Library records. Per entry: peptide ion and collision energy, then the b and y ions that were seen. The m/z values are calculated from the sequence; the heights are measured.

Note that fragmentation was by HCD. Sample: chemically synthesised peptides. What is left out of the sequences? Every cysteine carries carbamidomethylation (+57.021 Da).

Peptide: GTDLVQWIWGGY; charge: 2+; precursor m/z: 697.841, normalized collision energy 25
482.203 Th, 100 "y4"
182.081 Th, 83 "y1"
781.367 Th, 57 "y6"
486.256 Th, 46 "b5"
387.187 Th, 42 "b4"
614.314 Th, 34 "b6"
909.425 Th, 34 "y7"
239.103 Th, 34 "y2"
595.287 Th, 31 "y5"
296.124 Th, 31 "y3"
913.478 Th, 29 "b8"
800.394 Th, 29 "b7"
1099.557 Th, 19 "b9"
274.103 Th, 19 "b3"
1213.600 Th, 7 "b11"
1156.579 Th, 5 "b10"

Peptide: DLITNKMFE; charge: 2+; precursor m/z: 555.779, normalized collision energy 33
229.118 Th, 100 "b2"
769.355 Th, 70 "y6"
148.060 Th, 64 "y1"
295.129 Th, 37 "y2"
882.439 Th, 26 "y7"
668.307 Th, 22 "y5"
554.264 Th, 21 "y4"
816.428 Th, 21 "b7"
342.202 Th, 14 "b3"
443.250 Th, 6 "b4"
685.388 Th, 4 "b6"
963.497 Th, 4 "b8"
441.723 Th, 3 "y7++"
426.169 Th, 2 "y3"
557.293 Th, 1 "b5"

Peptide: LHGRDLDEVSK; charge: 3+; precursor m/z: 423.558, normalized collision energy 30
509.762 Th, 100 "y9++"
578.291 Th, 85 "y10++"
234.145 Th, 48 "y2"
251.150 Th, 46 "b2"
147.113 Th, 40 "y1"
468.730 Th, 40 "b8++"
936.453 Th, 28 "b8"
462.256 Th, 14 "y4"
404.209 Th, 13 "b7++"
333.213 Th, 13 "y3"
807.411 Th, 11 "b7"
518.265 Th, 8 "b9++"
290.154 Th, 8 "b5++"
577.283 Th, 7 "y5"
579.300 Th, 6 "b5"
690.367 Th, 3 "y6"
561.781 Th, 2 "b10++"
346.696 Th, 2 "b6++"
805.394 Th, 2 "y7"
232.640 Th, 1 "b4++"

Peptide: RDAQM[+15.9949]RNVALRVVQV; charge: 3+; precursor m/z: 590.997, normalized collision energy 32
272.135 Th, 100 "b2"
784.504 Th, 85 "y7"
387.687 Th, 77 "b6++"
750.427 Th, 76 "y13++"
577.362 Th, 73 "y10++"
997.615 Th, 66 "y9"
529.762 Th, 54 "b9++"
246.145 Th, 53 "y2"
444.709 Th, 50 "b7++"
471.231 Th, 48 "b4"
883.572 Th, 40 "y8"
807.941 Th, 37 "y14++"
713.467 Th, 31 "y6"
118.086 Th, 28 "y1"
714.909 Th, 20 "y12++"
494.243 Th, 16 "b8++"
618.266 Th, 15 "b5"
343.172 Th, 15 "b3"
345.213 Th, 14 "y3"
309.637 Th, 13 "b5++"
600.383 Th, 12 "y5"
650.880 Th, 12 "y11++"

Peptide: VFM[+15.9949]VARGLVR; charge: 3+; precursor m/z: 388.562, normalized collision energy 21
532.805 Th, 100 "y9++"
459.271 Th, 82 "y8++"
385.753 Th, 15 "y7++"
247.144 Th, 8 "b2"
336.219 Th, 3 "y6++"
394.180 Th, 2 "b3"
175.119 Th, 1 "y1"
444.293 Th, 1 "y4"
890.492 Th, 1 "b8"
300.701 Th, 1 "y5++"

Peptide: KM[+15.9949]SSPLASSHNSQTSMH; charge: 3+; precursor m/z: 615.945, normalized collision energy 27
156.077 Th, 100 "y1"
859.367 Th, 47 "y16++"
785.849 Th, 33 "y15++"
845.880 Th, 32 "b16++"
804.331 Th, 25 "y7"
471.198 Th, 21 "y8++"
698.817 Th, 19 "y13++"
780.360 Th, 18 "b15++"
578.774 Th, 15 "b11++"
690.288 Th, 14 "y6"
905.440 Th, 13 "b9"
287.117 Th, 11 "y2"
374.149 Th, 10 "y3"
558.230 Th, 9 "y10++"
742.333 Th, 8 "y14++"
521.753 Th, 7 "b10++"

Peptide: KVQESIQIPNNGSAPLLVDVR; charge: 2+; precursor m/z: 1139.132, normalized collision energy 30
1351.733 Th, 100 "y13"
926.531 Th, 51 "b8"
274.187 Th, 28 "y2"
813.446 Th, 16 "b7"
1464.817 Th, 13 "y14"
811.504 Th, 12 "y7"
1592.875 Th, 11 "y15"
685.388 Th, 11 "b6"
389.214 Th, 6 "y3"
1026.594 Th, 5 "y10"
882.541 Th, 4 "y8"
488.283 Th, 4 "y4"
485.272 Th, 4 "b4"
572.304 Th, 4 "b5"
175.119 Th, 4 "y1"
601.367 Th, 3 "y5"
1792.992 Th, 3 "y17"
1254.680 Th, 3 "y12"
1705.960 Th, 3 "y16"
356.229 Th, 3 "b3"
1466.760 Th, 3 "b14"
969.573 Th, 2 "y9"
1922.034 Th, 1 "y18"
1140.637 Th, 1 "y11"
1251.669 Th, 1 "b11"
1789.981 Th, 1 "b17"
1023.583 Th, 1 "b9"
1137.626 Th, 1 "b10"
1308.691 Th, 1 "b12"

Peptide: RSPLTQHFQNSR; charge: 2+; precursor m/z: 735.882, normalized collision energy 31
1314.655 Th, 100 "y11"
1227.623 Th, 82 "y10"
614.315 Th, 52 "y10++"
175.119 Th, 50 "y1"
244.140 Th, 50 "b2"
657.831 Th, 45 "y11++"
788.380 Th, 34 "y6"
605.310 Th, 34 "b10++"
548.288 Th, 33 "b9++"
820.442 Th, 32 "b7"
683.383 Th, 31 "b6"
967.511 Th, 29 "b8"
1017.486 Th, 25 "y8"
648.826 Th, 24 "b11++"
1296.644 Th, 24 "b11"
651.321 Th, 17 "y5"
262.151 Th, 15 "y2"
410.725 Th, 15 "b7++"
916.438 Th, 14 "y7"
504.252 Th, 14 "y4"
1095.569 Th, 14 "b9"
555.325 Th, 11 "b5"
454.277 Th, 10 "b4"

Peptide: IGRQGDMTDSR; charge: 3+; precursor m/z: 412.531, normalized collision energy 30
262.151 Th, 100 "y2"
561.751 Th, 91 "y10++"
627.321 Th, 40 "b6"
478.226 Th, 34 "y4"
377.178 Th, 22 "y3"
609.266 Th, 17 "y5"
314.164 Th, 10 "b6++"
175.119 Th, 9 "y1"
758.361 Th, 5 "b7"
533.241 Th, 4 "y9++"
512.294 Th, 3 "b5"
781.315 Th, 3 "y7"
239.616 Th, 3 "y4++"
327.214 Th, 2 "b3"
724.293 Th, 2 "y6"
909.373 Th, 2 "y8"
171.113 Th, 1 "b2"

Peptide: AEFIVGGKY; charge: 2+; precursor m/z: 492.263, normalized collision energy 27
523.287 Th, 100 "y5"
783.440 Th, 69 "y7"
201.087 Th, 67 "b2"
424.219 Th, 59 "y4"
348.155 Th, 58 "b3"
636.372 Th, 39 "y6"
461.239 Th, 17 "b4"
367.198 Th, 8 "y3"
392.224 Th, 8 "y7++"
182.081 Th, 7 "y1"
310.176 Th, 7 "y2"
560.308 Th, 4 "b5"
912.483 Th, 3 "y8"
802.446 Th, 1 "b8"
674.351 Th, 1 "b7"
318.689 Th, 1 "y6++"
617.329 Th, 1 "b6"
456.745 Th, 1 "y8++"

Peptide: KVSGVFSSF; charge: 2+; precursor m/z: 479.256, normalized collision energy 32
166.086 Th, 100 "y1"
253.118 Th, 48 "y2"
471.293 Th, 40 "b5"
618.361 Th, 19 "b6"
705.393 Th, 13 "b7"
792.425 Th, 12 "b8"
315.203 Th, 8 "b3"
228.171 Th, 4 "b2"
340.150 Th, 4 "y3"
372.224 Th, 3 "b4"
487.219 Th, 2 "y4"
309.684 Th, 1 "b6++"

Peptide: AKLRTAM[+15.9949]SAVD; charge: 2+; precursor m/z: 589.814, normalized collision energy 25
523.295 Th, 100 "b10++"
473.761 Th, 71 "b9++"
946.514 Th, 16 "b9"
233.113 Th, 13 "y2"
438.242 Th, 4 "b8++"
788.445 Th, 4 "b7"
979.488 Th, 4 "y9"
200.139 Th, 2 "b2"
875.477 Th, 2 "b8"
391.182 Th, 2 "y4"
641.409 Th, 2 "b6"
469.325 Th, 2 "b4"
394.726 Th, 2 "b7++"
866.404 Th, 1 "y8"
554.295 Th, 1 "y10++"
134.045 Th, 1 "y1"
304.150 Th, 1 "y3"
538.218 Th, 1 "y5"
313.223 Th, 1 "b3"
1045.582 Th, 1 "b10"
570.372 Th, 1 "b5"
609.255 Th, 1 "y6"
710.303 Th, 1 "y7"